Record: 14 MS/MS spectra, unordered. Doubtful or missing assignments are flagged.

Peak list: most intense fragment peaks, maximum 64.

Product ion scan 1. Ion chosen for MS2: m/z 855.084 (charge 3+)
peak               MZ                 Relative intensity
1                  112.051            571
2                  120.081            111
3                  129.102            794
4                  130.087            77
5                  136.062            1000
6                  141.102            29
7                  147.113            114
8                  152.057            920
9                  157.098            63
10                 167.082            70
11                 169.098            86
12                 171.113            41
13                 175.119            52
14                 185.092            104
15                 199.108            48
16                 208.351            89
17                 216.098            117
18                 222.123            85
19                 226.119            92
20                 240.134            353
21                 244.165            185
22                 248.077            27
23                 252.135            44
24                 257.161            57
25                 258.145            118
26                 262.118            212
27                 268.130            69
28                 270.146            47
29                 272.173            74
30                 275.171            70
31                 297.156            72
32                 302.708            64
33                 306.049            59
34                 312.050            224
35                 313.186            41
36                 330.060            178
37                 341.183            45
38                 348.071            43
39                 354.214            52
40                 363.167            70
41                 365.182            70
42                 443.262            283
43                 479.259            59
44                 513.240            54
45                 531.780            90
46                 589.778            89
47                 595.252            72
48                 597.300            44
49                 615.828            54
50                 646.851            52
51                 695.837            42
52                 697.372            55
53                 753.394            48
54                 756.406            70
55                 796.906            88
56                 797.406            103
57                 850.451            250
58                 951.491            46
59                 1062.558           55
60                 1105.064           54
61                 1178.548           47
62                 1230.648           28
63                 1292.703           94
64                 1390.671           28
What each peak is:
147.113,y1
275.171,y2
443.262,y4
1390.671,y12
695.837,y12²⁺
258.145,b2
129.102,y1-H2O
130.087,y1-NH3
257.161,y2-H2O
1292.703,y12-H3PO4
646.851,y12-H3PO4²⁺
697.372,y13-H3PO4²⁺
240.134,b2-H2O
169.098,b3-H2O²⁺
Matches: {"EKPSTTNTNVTPTVSRPET(ph)PAQK": "50%", "EKPSTTNTNVTPTVS(ph)RPETPAQK": "30%", "EKPSTTNTNVTPT(ph)VSRPETPAQK": "10%"}
Protein match: General negative regulator of transcription subunit 4 (NCU04073, Q7RZE6)

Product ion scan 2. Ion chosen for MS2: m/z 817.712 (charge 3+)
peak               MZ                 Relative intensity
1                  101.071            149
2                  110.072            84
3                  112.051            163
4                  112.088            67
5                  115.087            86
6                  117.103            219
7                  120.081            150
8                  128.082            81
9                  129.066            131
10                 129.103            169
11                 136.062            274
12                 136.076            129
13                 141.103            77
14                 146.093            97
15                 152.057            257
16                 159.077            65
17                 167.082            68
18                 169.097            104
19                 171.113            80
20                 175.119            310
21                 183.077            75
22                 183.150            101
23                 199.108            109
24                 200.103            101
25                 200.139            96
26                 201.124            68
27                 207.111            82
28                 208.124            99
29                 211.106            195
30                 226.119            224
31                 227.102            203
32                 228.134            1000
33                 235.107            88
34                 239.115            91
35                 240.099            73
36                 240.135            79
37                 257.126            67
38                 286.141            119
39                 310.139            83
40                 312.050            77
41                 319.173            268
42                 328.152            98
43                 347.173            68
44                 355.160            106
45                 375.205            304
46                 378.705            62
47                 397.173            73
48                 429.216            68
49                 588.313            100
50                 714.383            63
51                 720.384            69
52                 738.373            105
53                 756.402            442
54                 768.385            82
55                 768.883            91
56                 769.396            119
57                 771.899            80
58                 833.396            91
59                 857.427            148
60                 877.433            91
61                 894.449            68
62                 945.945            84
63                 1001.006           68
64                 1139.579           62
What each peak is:
175.119,y1
319.173,y3
756.402,y7
378.705,y7²⁺
228.134,b2
375.205,b3
1139.579,y12-H3PO4
211.106,b2-NH3
429.216,b4-NH3
200.139,a2
240.135,internal PAA
286.141,internal TSP
310.139,internal PET-H2O
328.152,internal PET
347.173,internal QFA
355.160,internal PAAD
101.071,imm. Q
112.088,imm. R-NH3
120.081,imm. F
Matches: {"VQFAPETSPAADGVASS(ph)PPKDGSR": "65%", "VQFAPETSPAADGVAS(ph)SPPKDGSR": "20%"}
Protein match: LIM domain-containing protein (NCU09812, Q7SDI9)

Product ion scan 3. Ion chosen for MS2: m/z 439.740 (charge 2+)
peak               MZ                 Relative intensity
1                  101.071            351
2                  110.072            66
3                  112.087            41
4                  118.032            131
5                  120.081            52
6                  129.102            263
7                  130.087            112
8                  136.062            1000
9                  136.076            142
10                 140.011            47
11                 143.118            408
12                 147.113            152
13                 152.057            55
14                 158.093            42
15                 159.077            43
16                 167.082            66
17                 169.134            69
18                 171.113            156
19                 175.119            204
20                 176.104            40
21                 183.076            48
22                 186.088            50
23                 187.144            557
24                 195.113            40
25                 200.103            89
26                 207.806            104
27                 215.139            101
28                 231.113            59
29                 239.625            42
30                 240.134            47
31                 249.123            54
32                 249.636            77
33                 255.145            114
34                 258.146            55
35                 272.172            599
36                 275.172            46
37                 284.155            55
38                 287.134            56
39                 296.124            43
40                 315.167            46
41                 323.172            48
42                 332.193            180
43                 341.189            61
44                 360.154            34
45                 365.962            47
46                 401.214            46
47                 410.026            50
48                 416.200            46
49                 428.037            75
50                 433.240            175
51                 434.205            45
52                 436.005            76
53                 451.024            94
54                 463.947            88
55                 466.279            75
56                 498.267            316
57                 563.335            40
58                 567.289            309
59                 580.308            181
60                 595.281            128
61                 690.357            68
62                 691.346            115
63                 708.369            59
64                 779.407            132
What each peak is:
147.113,y1
275.172,y2
332.193,y3
433.240,y4
580.308,y5
708.369,y6
779.407,y7
171.113,b2
129.102,y1-H2O
130.087,y1-NH3
258.146,y2-NH3
315.167,y3-NH3
690.357,y6-H2O
691.346,y6-NH3
143.118,a2
287.134,internal TGQ
434.205,internal QFTG
101.071,imm. Q
120.081,imm. F
Matches: {"VAQFTGQK": "99%"}
Protein match: Isocitrate dehydrogenase [NAD] subunit 2, mitochondrial (tca-4, Q7S9K8)

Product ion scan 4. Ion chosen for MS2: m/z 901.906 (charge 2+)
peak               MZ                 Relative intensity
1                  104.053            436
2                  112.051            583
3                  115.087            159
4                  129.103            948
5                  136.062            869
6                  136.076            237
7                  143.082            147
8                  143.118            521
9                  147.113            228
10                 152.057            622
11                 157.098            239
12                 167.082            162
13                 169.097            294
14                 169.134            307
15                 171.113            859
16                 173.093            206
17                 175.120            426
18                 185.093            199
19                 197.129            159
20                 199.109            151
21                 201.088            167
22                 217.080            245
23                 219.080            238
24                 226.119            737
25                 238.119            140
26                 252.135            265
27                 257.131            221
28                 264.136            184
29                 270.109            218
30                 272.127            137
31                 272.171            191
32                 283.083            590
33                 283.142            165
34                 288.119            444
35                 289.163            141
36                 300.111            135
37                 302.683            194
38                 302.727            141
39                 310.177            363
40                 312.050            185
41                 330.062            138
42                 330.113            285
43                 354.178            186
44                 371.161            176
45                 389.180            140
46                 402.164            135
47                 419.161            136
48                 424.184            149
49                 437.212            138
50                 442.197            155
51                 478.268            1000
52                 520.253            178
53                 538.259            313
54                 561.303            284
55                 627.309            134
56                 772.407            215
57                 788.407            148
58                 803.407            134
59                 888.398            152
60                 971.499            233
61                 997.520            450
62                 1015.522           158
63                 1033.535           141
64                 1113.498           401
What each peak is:
147.113,y1
310.177,y2
478.268,y4
1113.498,y10
171.113,b2
129.103,y1-H2O
561.303,y5-H3PO4
1015.522,y10-H3PO4
143.118,a2
270.109,internal SEA-H2O
283.142,internal PQG
288.119,internal SEA
354.178,internal PQGA
419.161,internal MSEA
104.053,imm. M
136.076,imm. Y
Matches: {"AVMSEATPQGATT(ph)PAYK": "95%"}
Protein match: Tctex-1 (NCU03882, V5IN83)

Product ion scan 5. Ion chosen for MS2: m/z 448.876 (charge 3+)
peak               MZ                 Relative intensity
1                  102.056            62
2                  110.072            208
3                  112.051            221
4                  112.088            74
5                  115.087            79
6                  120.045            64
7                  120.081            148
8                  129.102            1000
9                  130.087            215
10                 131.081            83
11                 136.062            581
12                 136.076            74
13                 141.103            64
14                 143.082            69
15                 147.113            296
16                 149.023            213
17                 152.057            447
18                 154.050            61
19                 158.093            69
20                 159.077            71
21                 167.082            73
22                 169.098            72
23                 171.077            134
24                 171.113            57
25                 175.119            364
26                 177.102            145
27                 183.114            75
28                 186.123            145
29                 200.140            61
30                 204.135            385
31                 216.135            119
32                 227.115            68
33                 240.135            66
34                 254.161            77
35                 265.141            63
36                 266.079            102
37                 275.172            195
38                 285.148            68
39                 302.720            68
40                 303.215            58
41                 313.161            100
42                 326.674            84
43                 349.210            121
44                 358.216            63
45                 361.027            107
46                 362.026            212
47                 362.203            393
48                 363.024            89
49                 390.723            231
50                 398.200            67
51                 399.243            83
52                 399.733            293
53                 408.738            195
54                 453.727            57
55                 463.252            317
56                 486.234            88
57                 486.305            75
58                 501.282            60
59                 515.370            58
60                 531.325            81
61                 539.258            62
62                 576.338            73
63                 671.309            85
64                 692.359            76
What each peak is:
147.113,y1
204.135,y2
275.172,y3
362.203,y4
463.252,y5
576.338,y6
216.135,b2
129.102,y1-H2O
130.087,y1-NH3
186.123,y2-H2O
486.234,b5-H3PO4
671.309,b7-H3PO4
Matches: {"SKNSS(ph)ANLTSAGK": "50%", "SKNS(ph)SANLTSAGK": "45%"}
Protein match: MIT domain-containing protein (NCU05926, Q7S0P7)

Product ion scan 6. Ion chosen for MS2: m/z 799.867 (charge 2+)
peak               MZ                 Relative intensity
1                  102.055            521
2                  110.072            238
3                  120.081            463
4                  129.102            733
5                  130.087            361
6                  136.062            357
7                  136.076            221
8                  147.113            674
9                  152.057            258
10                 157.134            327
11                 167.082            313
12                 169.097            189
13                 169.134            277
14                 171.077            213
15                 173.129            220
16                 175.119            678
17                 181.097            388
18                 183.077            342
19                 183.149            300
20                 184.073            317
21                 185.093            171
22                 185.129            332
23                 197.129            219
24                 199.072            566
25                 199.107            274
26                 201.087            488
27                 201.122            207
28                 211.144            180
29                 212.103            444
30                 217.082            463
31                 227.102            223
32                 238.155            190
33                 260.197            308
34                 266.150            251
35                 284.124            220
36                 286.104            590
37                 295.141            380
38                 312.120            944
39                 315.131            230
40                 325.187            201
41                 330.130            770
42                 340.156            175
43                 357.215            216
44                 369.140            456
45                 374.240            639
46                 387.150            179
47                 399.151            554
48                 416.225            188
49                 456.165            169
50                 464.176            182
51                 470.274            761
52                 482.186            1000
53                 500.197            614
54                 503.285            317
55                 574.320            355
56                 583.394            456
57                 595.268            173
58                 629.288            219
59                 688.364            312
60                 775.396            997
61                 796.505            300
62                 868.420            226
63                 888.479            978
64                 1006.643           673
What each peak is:
147.113,y1
260.197,y2
374.240,y3
503.285,y4
574.320,y5
688.364,y6
775.396,y7
888.479,y8
201.087,b2
330.130,b3
129.102,y1-H2O
130.087,y1-NH3
357.215,y3-NH3
183.077,b2-H2O
312.120,b3-H2O
399.151,b4-H3PO4
500.197,b5-H3PO4
315.131,internal NAE
102.055,imm. E
Matches: {"(ac)-ASES(ph)TILSNAENLK": "85%", "(ac)-ASEST(ph)ILSNAENLK": "10%"}
Protein match: Glutamine synthetase (gln-1, Q86ZF9)

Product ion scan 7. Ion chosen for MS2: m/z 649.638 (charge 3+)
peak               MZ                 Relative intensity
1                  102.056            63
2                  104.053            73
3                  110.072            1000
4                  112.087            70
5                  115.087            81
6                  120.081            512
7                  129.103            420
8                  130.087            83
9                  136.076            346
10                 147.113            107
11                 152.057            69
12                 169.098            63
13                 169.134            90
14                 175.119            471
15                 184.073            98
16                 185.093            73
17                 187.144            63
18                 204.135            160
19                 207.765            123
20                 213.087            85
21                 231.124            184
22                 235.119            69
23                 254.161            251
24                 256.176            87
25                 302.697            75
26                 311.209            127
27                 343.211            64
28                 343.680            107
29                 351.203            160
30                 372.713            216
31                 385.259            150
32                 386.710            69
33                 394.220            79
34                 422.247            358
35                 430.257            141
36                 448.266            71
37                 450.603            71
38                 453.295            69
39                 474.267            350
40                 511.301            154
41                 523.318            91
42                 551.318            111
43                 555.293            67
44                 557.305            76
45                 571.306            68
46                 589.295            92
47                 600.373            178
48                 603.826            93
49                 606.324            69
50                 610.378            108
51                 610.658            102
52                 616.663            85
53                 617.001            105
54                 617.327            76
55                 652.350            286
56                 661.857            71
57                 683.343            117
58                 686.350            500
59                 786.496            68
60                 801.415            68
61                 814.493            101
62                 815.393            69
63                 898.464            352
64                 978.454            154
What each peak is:
175.119,y1
474.267,y4
589.295,y5
686.350,y6
343.680,y6²⁺
815.393,y7
978.454,y8
256.176,b2
120.081,b2-NH3²⁺
453.295,b4-H3PO4
386.710,b7-H3PO4²⁺
102.056,imm. E
112.087,imm. R-NH3
136.076,imm. Y
Matches: {"RVS(ph)KDGFVYEPDGLER": "95%"}
Protein match: Uncharacterized protein (NCU05203, Q7S9C9)

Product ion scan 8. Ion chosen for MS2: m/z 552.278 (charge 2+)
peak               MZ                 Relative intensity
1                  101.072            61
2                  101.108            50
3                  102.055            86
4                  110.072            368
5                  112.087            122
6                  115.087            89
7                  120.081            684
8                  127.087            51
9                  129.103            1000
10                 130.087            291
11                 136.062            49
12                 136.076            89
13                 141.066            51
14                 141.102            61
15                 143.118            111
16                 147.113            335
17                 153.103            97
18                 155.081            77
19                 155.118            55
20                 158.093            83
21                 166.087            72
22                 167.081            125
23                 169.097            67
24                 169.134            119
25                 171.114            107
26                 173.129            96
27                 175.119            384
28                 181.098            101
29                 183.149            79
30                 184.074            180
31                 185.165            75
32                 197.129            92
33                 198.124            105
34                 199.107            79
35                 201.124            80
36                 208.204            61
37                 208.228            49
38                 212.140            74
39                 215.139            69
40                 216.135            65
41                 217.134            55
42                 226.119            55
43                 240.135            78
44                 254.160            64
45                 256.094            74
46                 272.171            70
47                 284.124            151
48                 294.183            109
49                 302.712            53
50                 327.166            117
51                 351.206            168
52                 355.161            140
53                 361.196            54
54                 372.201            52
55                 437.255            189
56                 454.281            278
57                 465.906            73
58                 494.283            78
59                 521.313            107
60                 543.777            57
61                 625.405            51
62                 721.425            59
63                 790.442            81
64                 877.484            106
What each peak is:
147.113,y1
294.183,y2
351.206,y3
521.313,y5
721.425,y7
216.135,b2
129.103,y1-H2O
130.087,y1-NH3
790.442,y8-H3PO4
877.484,y9-H3PO4
198.124,b2-H2O
199.107,b2-NH3
101.108,a1
120.081,imm. F
Matches: {"KSS(ph)SLGLGFK": "85%", "KSSS(ph)LGLGFK": "10%"}
Protein match: Chromosome segregation protein (NCU07984, Q7SAQ5)

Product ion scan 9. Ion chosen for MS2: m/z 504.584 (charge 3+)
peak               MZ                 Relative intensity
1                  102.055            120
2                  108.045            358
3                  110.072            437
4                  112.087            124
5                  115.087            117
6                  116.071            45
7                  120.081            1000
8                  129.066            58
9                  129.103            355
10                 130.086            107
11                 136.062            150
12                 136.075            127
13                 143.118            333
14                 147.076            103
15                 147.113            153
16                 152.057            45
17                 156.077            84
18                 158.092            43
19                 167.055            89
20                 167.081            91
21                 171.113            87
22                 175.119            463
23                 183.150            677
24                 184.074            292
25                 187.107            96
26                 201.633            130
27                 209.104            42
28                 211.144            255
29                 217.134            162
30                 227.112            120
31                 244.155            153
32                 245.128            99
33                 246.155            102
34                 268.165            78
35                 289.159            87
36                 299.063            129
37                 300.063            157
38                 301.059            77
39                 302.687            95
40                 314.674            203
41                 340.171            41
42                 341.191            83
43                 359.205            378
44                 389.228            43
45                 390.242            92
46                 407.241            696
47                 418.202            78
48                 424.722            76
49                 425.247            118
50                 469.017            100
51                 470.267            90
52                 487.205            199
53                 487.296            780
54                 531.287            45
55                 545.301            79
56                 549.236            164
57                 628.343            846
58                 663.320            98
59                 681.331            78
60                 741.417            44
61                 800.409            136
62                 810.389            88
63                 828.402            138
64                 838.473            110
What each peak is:
147.113,y1
390.242,y3
487.296,y4
244.155,y4²⁺
418.202,b4
129.103,y1-H2O
130.086,y1-NH3
470.267,y4-NH3
681.331,b7-H3PO4
828.402,b8-H3PO4
147.076,a2
341.191,internal SRP
112.087,imm. R-NH3
120.081,imm. F
Matches: {"SSSRPPS(ph)FVPSRK": "85%", "S(ph)SSRPPSFVPSRK": "5%"}
Protein match: Uncharacterized protein (NCU04268, Q1K7I0)

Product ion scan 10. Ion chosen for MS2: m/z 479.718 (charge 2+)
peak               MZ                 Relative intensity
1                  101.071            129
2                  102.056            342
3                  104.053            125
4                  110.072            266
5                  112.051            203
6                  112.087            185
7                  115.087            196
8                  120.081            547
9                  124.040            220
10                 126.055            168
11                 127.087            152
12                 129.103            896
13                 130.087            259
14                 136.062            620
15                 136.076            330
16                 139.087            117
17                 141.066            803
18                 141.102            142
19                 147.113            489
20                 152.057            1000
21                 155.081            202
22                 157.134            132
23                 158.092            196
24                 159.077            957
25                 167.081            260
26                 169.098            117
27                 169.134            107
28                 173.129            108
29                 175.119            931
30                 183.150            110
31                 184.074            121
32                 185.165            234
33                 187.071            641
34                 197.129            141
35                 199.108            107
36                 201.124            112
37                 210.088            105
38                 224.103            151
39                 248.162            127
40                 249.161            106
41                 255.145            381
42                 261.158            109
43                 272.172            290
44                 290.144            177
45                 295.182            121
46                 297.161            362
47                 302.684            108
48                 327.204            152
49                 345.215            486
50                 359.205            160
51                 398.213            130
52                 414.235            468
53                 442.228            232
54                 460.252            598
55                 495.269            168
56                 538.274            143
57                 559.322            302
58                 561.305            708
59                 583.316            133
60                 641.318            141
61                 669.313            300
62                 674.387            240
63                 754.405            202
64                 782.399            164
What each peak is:
147.113,y1
248.162,y2
345.215,y3
187.071,b2
129.103,y1-H2O
130.087,y1-NH3
327.204,y3-H2O
414.235,y4-H3PO4
561.305,y5-H3PO4
674.387,y6-H3PO4
159.077,a2
102.056,imm. E
120.081,imm. F
Matches: {"GELFS(ph)PTK": "99%"}
Protein match: Vacuolar import and degradation protein 27 (NCU09711, Q7S2R5)

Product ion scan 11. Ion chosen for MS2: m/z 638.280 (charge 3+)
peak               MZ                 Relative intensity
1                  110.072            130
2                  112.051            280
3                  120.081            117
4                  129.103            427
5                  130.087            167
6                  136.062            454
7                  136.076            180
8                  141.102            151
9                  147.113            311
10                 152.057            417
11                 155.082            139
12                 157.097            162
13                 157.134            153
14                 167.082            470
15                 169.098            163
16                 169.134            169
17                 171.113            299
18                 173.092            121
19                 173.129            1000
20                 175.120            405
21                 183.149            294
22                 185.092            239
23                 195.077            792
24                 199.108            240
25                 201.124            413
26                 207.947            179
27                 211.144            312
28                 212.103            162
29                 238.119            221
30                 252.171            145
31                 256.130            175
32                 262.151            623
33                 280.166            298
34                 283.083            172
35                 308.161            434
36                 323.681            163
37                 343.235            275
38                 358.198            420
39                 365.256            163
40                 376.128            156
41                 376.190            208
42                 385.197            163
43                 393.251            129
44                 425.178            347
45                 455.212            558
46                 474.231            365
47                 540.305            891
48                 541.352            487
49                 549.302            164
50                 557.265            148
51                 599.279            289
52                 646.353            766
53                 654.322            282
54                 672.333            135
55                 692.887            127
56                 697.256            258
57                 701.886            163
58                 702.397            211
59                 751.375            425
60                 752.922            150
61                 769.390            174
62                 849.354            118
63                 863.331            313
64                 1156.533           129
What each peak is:
175.120,y1
549.302,y5
646.353,y6
323.681,y6²⁺
201.124,b2
1156.533,y11-H3PO4
173.129,a2
Matches: {"SLATTANPNDS(ph)DPSSSLR": "80%", "SLAT(ph)TANPNDSDPSSSLR": "5%", "SLATT(ph)ANPNDSDPSSSLR": "5%"}
Protein match: Autophagy-related protein 11 (apg-8, Q7S055)

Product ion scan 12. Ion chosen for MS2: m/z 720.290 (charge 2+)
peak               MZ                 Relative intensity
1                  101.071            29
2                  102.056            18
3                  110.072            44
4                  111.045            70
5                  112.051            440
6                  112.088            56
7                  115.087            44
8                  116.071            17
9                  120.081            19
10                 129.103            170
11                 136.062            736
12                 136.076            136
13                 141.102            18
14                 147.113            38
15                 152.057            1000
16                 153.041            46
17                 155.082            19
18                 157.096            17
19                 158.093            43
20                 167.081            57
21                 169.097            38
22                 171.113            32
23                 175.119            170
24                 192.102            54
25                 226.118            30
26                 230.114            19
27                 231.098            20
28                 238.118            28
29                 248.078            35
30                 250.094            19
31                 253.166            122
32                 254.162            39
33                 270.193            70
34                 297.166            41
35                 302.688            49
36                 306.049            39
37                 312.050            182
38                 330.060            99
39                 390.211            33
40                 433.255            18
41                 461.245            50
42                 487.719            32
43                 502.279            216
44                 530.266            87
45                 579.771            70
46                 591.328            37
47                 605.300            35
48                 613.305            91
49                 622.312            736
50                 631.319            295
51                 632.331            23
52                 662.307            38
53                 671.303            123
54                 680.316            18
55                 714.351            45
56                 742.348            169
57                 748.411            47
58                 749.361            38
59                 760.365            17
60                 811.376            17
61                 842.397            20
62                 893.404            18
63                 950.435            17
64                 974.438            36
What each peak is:
175.119,y1
390.211,y4
461.245,y5
270.193,b2
433.255,b3
158.093,y1-NH3
530.266,y6-H3PO4
742.348,y8-H3PO4
253.166,b2-NH3
502.279,b4-H3PO4
714.351,b6-H3PO4
671.303,parent-H3PO4²⁺
112.088,imm. R-NH3
136.076,imm. Y
Matches: {"LRYS(ph)PDS(ph)ASGAR": "98%"}
Protein match: Uncharacterized protein (NCU04661, Q7S3B3)

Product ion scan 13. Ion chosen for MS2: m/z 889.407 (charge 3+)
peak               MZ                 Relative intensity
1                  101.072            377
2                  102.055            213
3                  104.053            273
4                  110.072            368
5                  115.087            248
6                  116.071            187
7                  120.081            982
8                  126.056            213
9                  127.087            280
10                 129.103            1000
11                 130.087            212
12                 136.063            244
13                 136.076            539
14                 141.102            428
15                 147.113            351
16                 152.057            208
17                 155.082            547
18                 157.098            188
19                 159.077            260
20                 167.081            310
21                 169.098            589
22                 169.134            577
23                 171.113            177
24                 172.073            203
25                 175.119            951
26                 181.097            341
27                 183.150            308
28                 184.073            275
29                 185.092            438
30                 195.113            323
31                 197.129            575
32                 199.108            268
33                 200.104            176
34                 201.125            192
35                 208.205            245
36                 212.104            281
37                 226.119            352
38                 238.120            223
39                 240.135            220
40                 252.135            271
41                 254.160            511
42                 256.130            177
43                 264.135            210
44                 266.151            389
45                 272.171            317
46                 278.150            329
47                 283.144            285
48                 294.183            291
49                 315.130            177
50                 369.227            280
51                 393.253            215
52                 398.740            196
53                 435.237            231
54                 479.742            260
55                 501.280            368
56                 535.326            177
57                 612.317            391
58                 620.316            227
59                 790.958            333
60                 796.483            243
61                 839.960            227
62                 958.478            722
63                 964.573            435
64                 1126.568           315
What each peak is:
175.119,y1
620.316,y5
958.478,y9
479.742,y9²⁺
1126.568,y11
612.317,y12²⁺
226.119,internal APG
238.120,internal TGP-H2O
240.135,internal PAA
252.135,internal GPP
256.130,internal TGP
266.151,internal PPA
104.053,imm. M
120.081,imm. F
136.076,imm. Y
Matches: {"MPPAAFASTS(ph)PFTGPPAPGPSPYANR": "35%", "MPPAAFAS(ph)TSPFTGPPAPGPSPYANR": "10%", "MPPAAFASTSPFT(ph)GPPAPGPSPYANR": "5%", "MPPAAFAST(ph)SPFTGPPAPGPSPYANR": "5%"}

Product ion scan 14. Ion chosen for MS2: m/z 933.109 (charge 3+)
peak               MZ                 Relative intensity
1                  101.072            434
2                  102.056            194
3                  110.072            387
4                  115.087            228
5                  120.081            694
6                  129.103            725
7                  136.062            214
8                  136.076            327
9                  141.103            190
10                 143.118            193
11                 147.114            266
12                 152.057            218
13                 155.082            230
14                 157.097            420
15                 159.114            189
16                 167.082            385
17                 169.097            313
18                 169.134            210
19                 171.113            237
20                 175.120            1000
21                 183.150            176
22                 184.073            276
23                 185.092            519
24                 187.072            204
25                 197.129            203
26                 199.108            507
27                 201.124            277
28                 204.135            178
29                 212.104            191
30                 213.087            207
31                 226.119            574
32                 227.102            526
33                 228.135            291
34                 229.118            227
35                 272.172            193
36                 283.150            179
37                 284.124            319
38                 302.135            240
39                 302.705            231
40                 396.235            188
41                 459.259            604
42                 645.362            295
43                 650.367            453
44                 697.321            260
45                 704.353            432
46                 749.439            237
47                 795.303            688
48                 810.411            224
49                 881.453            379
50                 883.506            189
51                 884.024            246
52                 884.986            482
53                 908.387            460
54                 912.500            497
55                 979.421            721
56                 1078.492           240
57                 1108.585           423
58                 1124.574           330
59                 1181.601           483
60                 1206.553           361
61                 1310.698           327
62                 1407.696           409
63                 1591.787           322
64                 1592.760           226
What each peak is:
175.120,y1
650.367,y5
749.439,y6
912.500,y7
1124.574,y9
1181.601,y10
1407.696,y12
704.353,y12²⁺
1591.787,y14
795.303,b7
908.387,b8
979.421,b9
1078.492,b10
1206.553,b11
283.150,b3-H3PO4
396.235,b4-H3PO4
697.321,b7-H3PO4
810.411,b8-H3PO4
881.453,b9-H3PO4
1108.585,b11-H3PO4
284.124,internal PEG
101.072,imm. Q
102.056,imm. E
136.076,imm. Y
Matches: {"RGS(ph)LGEDLAVQPSPEGPDYVYQAIR": "99%"}
Protein match: Zn(2)-C6 fungal-type domain-containing protein (NCU04671, Q1K6F3)

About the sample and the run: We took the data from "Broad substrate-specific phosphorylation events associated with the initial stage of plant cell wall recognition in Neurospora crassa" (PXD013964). Origin (species): Neurospora crassa. Cleavage enzyme: trypsin. Instrument = Q Exactive.